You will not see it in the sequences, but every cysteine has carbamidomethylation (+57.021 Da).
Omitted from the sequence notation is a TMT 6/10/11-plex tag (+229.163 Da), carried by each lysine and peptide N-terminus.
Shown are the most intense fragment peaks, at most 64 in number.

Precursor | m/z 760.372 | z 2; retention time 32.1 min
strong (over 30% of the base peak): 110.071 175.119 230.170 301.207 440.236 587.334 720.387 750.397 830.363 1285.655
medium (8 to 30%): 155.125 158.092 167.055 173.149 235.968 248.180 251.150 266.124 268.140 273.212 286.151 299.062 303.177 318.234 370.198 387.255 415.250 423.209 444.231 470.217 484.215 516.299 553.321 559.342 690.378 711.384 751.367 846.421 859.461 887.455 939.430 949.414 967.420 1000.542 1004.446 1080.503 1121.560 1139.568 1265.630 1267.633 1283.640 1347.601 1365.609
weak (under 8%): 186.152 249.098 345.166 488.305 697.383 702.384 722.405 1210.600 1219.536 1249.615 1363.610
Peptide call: ANTAY[+79.9663]HLHQR
Assignment confidence: 99%
Alternatives: -
Modifications: phosphorylation on Y5
Chemical formula: C60[13C]4H100N20[15N]O20P
Calculated mass: 1518.7296 Da
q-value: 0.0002
From protein: Erbin (ERBIN, Q96RT1)
Neutral mass: 1518.729 Da
Residues the ladder does not order: none
Fragment matches:
H immonium 110.071
y1-NH3 158.092
y1 175.119
whole tag 230.170
HL internal 251.150
HQ internal 266.124
a1 273.212
y2-NH3 286.151
b1 301.207
y2 303.177
a2 387.255
b2 415.250
y3-NH3 423.209
y3 440.236
b6++ 484.215
a3 488.305
b3 516.299
y4 553.321
a4 559.342
b4 587.334
y5 690.378
precursor-H3PO4++ 711.384
precursor-H2O++ 751.367
b5 830.363
a6 939.430
b6-H2O 949.414
b6 967.420
y7 1004.446
b7 1080.503
y9 1219.536

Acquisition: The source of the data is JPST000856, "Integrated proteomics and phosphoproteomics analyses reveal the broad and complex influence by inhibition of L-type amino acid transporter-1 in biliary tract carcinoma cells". Organism of origin: Homo sapiens. Proteolytic enzyme: trypsin. Acquisition instrument: Q Exactive.